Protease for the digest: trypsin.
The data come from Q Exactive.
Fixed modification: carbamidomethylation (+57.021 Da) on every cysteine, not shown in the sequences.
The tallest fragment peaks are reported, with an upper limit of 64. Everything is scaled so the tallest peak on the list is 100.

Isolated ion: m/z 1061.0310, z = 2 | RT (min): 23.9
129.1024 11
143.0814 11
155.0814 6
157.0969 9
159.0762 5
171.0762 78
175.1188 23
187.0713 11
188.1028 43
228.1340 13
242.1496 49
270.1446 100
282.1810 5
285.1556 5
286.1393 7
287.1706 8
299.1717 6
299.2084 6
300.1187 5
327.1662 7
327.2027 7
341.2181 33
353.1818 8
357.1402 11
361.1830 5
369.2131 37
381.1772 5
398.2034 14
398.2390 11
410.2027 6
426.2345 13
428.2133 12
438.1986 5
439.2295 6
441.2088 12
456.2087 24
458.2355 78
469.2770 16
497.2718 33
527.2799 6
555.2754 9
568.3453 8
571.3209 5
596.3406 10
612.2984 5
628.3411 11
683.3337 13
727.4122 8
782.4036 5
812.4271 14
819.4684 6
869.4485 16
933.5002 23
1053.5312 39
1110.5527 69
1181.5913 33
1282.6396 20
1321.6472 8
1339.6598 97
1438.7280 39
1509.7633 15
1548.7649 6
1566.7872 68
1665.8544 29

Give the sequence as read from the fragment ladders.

The precursor at m/z 1061.0310, charge 2+, has a neutral mass of 2120.047 Da.

Starting from water plus a proton (19.018), the y series reads from the C-terminus:
y1 175.1188: +156.1010 = R
y? 361.1830: +186.0642 = a gap (could be W, or A + D, or E + G, in either order)
y? 458.2355: +97.0525 = P
y? 571.3209: +113.0854 = L/I
y? 628.3411: +57.0202 = G
y? 812.4271: +184.0860 = a gap (could be P + S, in either order)
y? 869.4485: +57.0214 = G
y? 1053.5312: +184.0827 = a gap (could be P + S, in either order)
y? 1110.5527: +57.0215 = G
y? 1181.5913: +71.0386 = A
y? 1282.6396: +101.0483 = T
y? 1339.6598: +57.0202 = G
y? 1438.7280: +99.0682 = V
y? 1509.7633: +71.0353 = A
y? 1566.7872: +57.0239 = G
y? 1665.8544: +99.0672 = V
How far from the last y ion to MH+? 455.20 = unidentified residues

b ladder as read from the N-terminus, with a proton (1.007) as the base:
b? 187.0713: +186.0640 = a gap (could be W, or A + D, or E + G, in either order)
b? 300.1187: +113.0474 = P(+15.99)
b? 357.1402: +57.0215 = G
b? 456.2087: +99.0685 = V
b? 555.2754: +99.0667 = V
b? 612.2984: +57.0230 = G
b? 683.3337: +71.0353 = A
b? 782.4036: +99.0699 = V

Partial sequence: <186.0640>P[+15.9949]GVVGAVGTAG<184.0827>G<184.0860>GLP<186.0642>R. Any L could be I.

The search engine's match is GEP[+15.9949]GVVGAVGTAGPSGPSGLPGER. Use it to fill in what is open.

The gap of 186.0640 is GE, calculated 186.064.
The gap of 184.0827 is PS, calculated 184.085.
The gap of 184.0860 is PS, calculated 184.085.
The gap of 186.0642 is GE, calculated 186.064.
Its calculated mass is 2120.050 Da, and the precursor gives 2120.047.

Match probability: 90%
Assigned peaks: 270.1446 = int(P[+15.9949]GV), 1339.6598 = y15, 171.0762 = int(P[+15.9949]G), 458.2355 = y4, 1110.5527 = y12, 1566.7872 = y18, 1438.7280 = y16, 1053.5312 = y11, 369.2131 = int(P[+15.9949]GVV), 1181.5913 = y13, 497.2718 = int(P[+15.9949]GVVGA), 1665.8544 = y19, 456.2087 = b5, 175.1188 = y1, 1282.6396 = y14, 869.4485 = y9, 1509.7633 = y17, 812.4271 = y8, 683.3337 = b8, 228.1340 = int(VGA), 426.2345 = int(P[+15.9949]GVVG), 428.2133 = a5, 441.2088 = y4-17, 357.1402 = b4, 628.3411 = y6, 187.0713 = b2, 129.1024 = int(GV-28), 143.0814 = int(P[+15.9949]G-28), 157.0969 = int(GV), 555.2754 = b6, 1321.6472 = y15-18, 327.1662 = int(TAGP), 327.2027 = int(VVGA), 155.0814 = int(GP), 527.2799 = a6, 1548.7649 = y18-18, 782.4036 = b9, 571.3209 = y5, 159.0762 = a2, 285.1556 = int(GAVG), 438.1986 = b5-18, 612.2984 = b7, 361.1830 = y3, 300.1187 = b3